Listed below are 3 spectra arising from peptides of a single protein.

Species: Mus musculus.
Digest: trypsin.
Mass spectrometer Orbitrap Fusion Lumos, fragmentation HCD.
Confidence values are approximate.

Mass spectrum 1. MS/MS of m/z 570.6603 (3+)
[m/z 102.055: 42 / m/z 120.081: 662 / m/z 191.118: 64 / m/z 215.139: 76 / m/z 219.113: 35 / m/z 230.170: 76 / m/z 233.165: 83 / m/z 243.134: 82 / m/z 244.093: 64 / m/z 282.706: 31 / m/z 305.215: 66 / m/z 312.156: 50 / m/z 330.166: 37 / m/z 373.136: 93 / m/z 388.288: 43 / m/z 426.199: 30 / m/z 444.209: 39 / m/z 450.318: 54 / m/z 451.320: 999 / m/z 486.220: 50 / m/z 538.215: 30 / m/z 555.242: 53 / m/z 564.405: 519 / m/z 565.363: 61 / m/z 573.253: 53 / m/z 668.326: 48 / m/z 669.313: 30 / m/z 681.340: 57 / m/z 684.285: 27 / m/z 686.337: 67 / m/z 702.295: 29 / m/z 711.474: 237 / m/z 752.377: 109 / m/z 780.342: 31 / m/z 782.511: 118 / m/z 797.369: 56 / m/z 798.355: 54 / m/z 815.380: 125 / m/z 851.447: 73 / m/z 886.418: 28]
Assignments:
mz,ion
451.320,y1
564.405,y2
282.706,y2^2
711.474,y3
782.511,y4
243.134,b2
330.166,b3
686.337,b6
815.380,b7
312.156,b3-H2O
668.326,b6-H2O
669.313,b6-NH3
797.369,b7-H2O
798.355,b7-NH3
215.139,a2
191.118,int(AF-CO)
219.113,int(AF)
244.093,int(NE)
373.136,int(NEE)
444.209,int(ESLN)
486.220,int(LNEE)
102.055,imm. E
120.081,imm. F
305.215,intact tag
Leading candidate: IESLNEEIAFLK[TMTpro]
Confidence: very strong

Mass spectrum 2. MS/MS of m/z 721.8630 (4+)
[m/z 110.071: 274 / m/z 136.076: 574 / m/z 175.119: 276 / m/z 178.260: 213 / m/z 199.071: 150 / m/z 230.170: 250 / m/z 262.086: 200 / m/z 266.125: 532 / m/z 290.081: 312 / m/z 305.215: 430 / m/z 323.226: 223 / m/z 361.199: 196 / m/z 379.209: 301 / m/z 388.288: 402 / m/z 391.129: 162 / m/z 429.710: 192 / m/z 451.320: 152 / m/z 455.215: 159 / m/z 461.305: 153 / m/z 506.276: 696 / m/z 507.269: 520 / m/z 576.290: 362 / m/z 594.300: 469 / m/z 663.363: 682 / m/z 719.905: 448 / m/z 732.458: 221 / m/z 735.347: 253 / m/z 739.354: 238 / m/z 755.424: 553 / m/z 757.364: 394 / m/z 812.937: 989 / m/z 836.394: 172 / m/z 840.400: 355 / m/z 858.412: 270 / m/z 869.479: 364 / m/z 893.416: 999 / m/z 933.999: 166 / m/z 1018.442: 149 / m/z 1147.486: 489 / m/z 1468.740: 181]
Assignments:
mz,ion
175.119,y1
506.276,y4
735.347,y6
836.394,y7
893.416,y8
663.363,y9^2
719.905,y10^2
755.424,y11^2
812.937,y12^2
869.479,y13^2
933.999,y14^2
266.125,b2
379.209,b3
507.269,b4
594.300,b5
757.364,b6
858.412,b7
429.710,b7^2
1018.442,b8
1147.486,b9
361.199,b3-H2O
576.290,b5-H2O
739.354,b6-H2O
840.400,b7-H2O
262.086,int(TC[Carbamidomethyl])
290.081,int(C[Carbamidomethyl]E)
391.129,int(TC[Carbamidomethyl]E)
732.458,int(DALK[TMTpro])
110.071,imm. H
136.076,imm. Y
305.215,intact tag
Leading candidate: HQIQSYTC[Carbamidomethyl]EIDALK[TMTpro]GTNDSLMR
Confidence: very strong

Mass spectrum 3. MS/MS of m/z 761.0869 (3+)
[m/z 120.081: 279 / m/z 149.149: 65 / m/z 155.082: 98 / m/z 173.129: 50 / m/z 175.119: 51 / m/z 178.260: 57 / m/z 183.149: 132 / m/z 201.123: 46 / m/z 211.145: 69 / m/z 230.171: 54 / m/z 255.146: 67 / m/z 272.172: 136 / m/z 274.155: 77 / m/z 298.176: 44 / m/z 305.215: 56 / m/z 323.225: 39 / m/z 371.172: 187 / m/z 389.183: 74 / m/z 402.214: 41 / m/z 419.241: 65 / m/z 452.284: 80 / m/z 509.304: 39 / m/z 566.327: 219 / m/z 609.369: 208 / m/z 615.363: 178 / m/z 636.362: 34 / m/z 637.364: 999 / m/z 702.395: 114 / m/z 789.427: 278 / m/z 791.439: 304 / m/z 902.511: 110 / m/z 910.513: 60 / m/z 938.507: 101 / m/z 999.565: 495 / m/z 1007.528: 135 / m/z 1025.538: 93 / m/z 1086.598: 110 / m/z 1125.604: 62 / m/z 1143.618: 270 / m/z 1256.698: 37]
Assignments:
mz,ion
175.119,y1
272.172,y2
419.241,y3
615.363,y5
702.395,y6
789.427,y7
902.511,y8
999.565,y9
1086.598,y10
1143.618,y11
1256.698,y12
452.284,b1
509.304,b2
566.327,b3
637.364,b4
791.439,b6
938.507,b7
1025.538,b8
255.146,y2-NH3
402.214,y3-NH3
1125.604,y11-H2O
1007.528,b8-H2O
609.369,a4
910.513,a7
155.082,int(PG)
173.129,int(SL-CO)
183.149,int(PL-CO)
201.123,int(SL)
211.145,int(PL)
298.176,int(SPL)
389.183,int(PGFS)
120.081,imm. F
305.215,intact tag
Leading candidate: [TMTpro]-FGGAPGFSLGSPLSSPVFPR
Confidence: very strong

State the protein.
Desmin (Des, P31001).

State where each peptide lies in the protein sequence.
FGGAPGFSLGSPLSSPVFPR (18-37), IESLNEEIAFLK (228-239), HQIQSYTCEIDALKGTNDSLMR (325-346).

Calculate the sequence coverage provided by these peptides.
54 of 469 residues covered (12%).